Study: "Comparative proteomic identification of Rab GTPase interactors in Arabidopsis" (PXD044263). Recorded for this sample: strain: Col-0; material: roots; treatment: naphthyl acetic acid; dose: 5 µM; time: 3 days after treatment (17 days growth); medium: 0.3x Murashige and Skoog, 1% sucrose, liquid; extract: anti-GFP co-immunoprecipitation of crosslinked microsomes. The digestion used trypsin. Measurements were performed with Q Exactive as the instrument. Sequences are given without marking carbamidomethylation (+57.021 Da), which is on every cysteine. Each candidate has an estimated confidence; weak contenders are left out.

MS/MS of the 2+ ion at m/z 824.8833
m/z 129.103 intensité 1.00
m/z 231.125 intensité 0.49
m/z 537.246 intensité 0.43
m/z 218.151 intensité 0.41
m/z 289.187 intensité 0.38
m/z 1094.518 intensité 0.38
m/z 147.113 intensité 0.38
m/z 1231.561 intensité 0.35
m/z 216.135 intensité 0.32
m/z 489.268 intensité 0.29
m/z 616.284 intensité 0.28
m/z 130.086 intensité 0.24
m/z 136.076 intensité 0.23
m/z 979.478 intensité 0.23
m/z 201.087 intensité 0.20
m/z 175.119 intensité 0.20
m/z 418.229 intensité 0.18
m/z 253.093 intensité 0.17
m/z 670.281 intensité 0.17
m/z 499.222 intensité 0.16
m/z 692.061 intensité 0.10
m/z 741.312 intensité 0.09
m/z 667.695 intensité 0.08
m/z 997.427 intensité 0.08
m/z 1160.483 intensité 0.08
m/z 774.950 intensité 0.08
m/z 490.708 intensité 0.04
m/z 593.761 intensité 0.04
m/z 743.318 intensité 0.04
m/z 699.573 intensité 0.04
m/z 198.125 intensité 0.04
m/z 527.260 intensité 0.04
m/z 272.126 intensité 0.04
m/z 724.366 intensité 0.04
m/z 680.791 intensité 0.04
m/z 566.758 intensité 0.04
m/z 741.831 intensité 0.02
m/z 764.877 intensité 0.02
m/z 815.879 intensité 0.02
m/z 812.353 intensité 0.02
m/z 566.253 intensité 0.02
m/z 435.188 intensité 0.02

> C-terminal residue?
That is lysine (K).

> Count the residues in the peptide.
It has 16 residues.

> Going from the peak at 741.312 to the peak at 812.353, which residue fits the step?
The peaks are 71.041 apart, matching alanine (A) with residue mass 71.037.

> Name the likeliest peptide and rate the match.
SDSKHDAANAYAEAAK [near certain, 99%]

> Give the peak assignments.
147.113 y1; 218.151 y2; 289.187 y3; 418.229 y4; 489.268 y5; 979.478 y10; 1094.518 y11; 1231.561 y12; 616.284 y12²⁺; 670.281 b6; 741.312 b7; 812.353 b8; 997.427 b10; 499.222 b10²⁺; 1160.483 b11; 680.791 b13²⁺; 129.103 y1-H2O; 130.086 y1-NH3; 537.246 b5-H2O; 490.708 b10-NH3²⁺; 743.318 b15-NH3²⁺; 815.879 precursor-H2O²⁺; 198.125 int SK-H2O; 201.087 int AE; 216.135 int SK; 253.093 int HD; 435.188 int AYAE; 136.076 immonium Y

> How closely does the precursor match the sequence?
Computed m/z 824.8817, giving +1.9 ppm error.

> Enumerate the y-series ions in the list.
y1, y2, y3, y4, y5, y10, y11 and y12.

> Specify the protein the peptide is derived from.
Alpha-soluble NSF attachment protein 2 (ASNAP2, Q9SPE6), residues 66 to 81; the same sequence is also encoded elsewhere (other genes: 1).